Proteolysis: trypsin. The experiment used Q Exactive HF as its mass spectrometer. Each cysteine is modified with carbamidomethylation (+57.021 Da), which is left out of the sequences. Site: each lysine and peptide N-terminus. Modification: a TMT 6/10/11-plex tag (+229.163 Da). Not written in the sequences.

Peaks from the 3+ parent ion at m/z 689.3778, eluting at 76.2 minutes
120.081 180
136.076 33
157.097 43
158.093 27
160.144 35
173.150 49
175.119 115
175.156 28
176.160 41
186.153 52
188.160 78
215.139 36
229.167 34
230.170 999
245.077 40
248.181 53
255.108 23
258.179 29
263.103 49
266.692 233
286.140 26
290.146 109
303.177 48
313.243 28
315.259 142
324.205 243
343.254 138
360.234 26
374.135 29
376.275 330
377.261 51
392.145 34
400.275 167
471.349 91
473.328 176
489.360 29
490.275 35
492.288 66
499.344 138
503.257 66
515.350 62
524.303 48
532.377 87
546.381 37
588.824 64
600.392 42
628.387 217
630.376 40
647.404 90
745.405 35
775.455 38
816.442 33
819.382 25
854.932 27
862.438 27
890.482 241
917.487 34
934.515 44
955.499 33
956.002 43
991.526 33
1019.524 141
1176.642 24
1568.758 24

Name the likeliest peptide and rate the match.
LGVEFDEITADDRK (0.99)

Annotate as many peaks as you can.
230.170 -> cleaved tag, 376.275 -> y1, 324.205 -> y3^2+, 890.482 -> b6, 266.692 -> y2^2+, 628.387 -> b4, 120.081 -> immonium F, 400.275 -> b2, 315.259 -> a1, 1019.524 -> b7, 499.344 -> b3, 343.254 -> b1, 471.349 -> a3, 647.404 -> y3, 532.377 -> y2, 588.824 -> y8^2+, 515.350 -> y2-NH3, 263.103 -> int. FD, 524.303 -> y7^2+, 934.515 -> y6, 157.097 -> int. GV, 600.392 -> a4, 630.376 -> y3-NH3, 245.077 -> int. DE, 775.455 -> b5, 215.139 -> int. IT, 745.405 -> y4-NH3, 392.145 -> int. EFD, 917.487 -> y6-NH3, 991.526 -> a7, 816.442 -> y5-NH3, 374.135 -> int. EFD-H2O, 258.179 -> y2-NH3^2+, 862.438 -> y13^2+, 286.140 -> int. GVE, 1176.642 -> y8

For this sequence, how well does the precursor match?
theoretical_mz=689.3772; error=+0.9 ppm.

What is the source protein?
Fatty acid-binding protein, adipocyte (Fabp4, P04117), residues 67 to 80.